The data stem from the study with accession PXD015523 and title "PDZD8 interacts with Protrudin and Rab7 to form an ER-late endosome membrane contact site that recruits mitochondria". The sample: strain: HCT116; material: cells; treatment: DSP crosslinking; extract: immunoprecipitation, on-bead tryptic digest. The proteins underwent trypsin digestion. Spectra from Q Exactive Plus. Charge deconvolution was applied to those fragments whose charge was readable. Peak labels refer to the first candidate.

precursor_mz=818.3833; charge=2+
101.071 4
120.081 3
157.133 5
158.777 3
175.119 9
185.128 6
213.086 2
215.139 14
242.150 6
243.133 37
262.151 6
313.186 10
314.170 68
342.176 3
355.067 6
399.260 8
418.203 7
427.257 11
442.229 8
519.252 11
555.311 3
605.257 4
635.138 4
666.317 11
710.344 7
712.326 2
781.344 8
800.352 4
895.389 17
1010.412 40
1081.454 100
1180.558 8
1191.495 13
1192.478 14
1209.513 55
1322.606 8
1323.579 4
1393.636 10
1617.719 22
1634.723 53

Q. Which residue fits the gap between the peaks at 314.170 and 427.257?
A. Here the gap is 113.087, a match for leucine or isoleucine (L/I) with its residue mass of 113.084.

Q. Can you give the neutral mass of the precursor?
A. Mass (neutral) 1634.752 Da, computed as (m/z − 1.00728) × 2.

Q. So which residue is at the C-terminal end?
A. It is arginine (R).

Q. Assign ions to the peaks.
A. 175.119 is y1, 418.203 is y3, 519.252 is y4, 666.317 is y5, 781.344 is y6, 895.389 is y7, 1010.412 is y8, 1081.454 is y9, 1209.513 is y10, 605.257 is y10²⁺, 1322.606 is y11, 1393.636 is y12, 243.133 is b2, 314.170 is b3, 427.257 is b4, 555.311 is b5, 1191.495 is y10-H2O, 1192.478 is y10-NH3, 215.139 is a2, 399.260 is a4, 157.133 is internal AL-CO, 185.128 is internal AL, 242.150 is internal LQ, 313.186 is internal ALQ, 442.229 is internal EALQ, 101.071 is imm. Q, 120.081 is imm. F

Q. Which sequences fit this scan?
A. {"IEALQADNDFTNER": "99%"}

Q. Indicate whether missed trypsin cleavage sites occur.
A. No.

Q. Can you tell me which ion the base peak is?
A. m/z 1081.454 is y9: the last 9 residues (ADNDFTNER), charge 1+.

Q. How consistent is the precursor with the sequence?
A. The error is -1.0 ppm, given a calculated m/z of 818.3841.